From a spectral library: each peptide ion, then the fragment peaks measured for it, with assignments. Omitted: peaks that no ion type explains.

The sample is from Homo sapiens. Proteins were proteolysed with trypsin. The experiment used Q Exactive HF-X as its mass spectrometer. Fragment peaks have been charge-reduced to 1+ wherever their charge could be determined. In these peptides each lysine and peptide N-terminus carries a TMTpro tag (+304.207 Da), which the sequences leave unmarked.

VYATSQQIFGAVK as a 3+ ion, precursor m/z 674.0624
120.081	34	imm. F
136.076	11	imm. Y
205.097	12	int. FG
216.098	35	int. SQ
257.125	12	int. QQ
276.134	9	int. FGA
305.214	23	whole tag
344.157	8	int. SQQ
376.286	15	a1
404.284	44	b1
451.320	100	y1
550.388	41	y2
567.346	38	b2
621.425	16	y3
638.383	60	b3
678.446	44	y4
721.422	14	b4-H2O
739.432	44	b4
808.451	17	b5-H2O
825.516	45	y5
826.465	23	b5
936.510	9	b6-H2O
954.520	13	b6
1082.579	17	b7
Est. probability: 99%

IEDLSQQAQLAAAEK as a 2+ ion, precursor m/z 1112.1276
305.214	68	whole tag
390.304	21	a1
418.299	39	b1
451.320	100	y1
547.342	22	b2
580.363	32	y2
651.400	46	y3
662.368	86	b3
722.437	48	y4
747.459	11	a4
775.452	49	b4
793.474	52	y5
844.473	11	b5-H2O
862.485	28	b5
906.558	22	y6
972.534	15	b6-H2O
990.545	28	b6
1017.594	9	y7-NH3
1034.617	11	y7
1105.654	20	y8
1118.602	38	b7
1189.642	28	b8
1317.698	41	b9
1430.783	20	b10
1448.811	10	y11
1501.819	18	b11
Est. probability: 99%

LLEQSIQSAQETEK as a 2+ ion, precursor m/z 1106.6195
305.214	58	whole tag
390.303	25	a1
418.299	100	b1
451.320	94	y1
531.383	37	b2
580.364	36	y2
632.431	9	a3
660.425	57	b3
681.411	37	y3
788.484	49	b4
810.452	29	y4
857.507	21	b5-H2O
875.516	26	b5
876.517	26	b5 13C
938.512	21	y5
970.591	9	b6-H2O
971.593	10	b6-H2O 13C
988.602	25	b6
1009.548	29	y6
1096.581	40	y7
1116.659	30	b7
1203.692	13	b8
1207.614	14	y8-NH3
1224.640	22	y8
1256.720	8	b9-H2O
1274.728	13	b9
2212.233	73	parent
Est. probability: 99%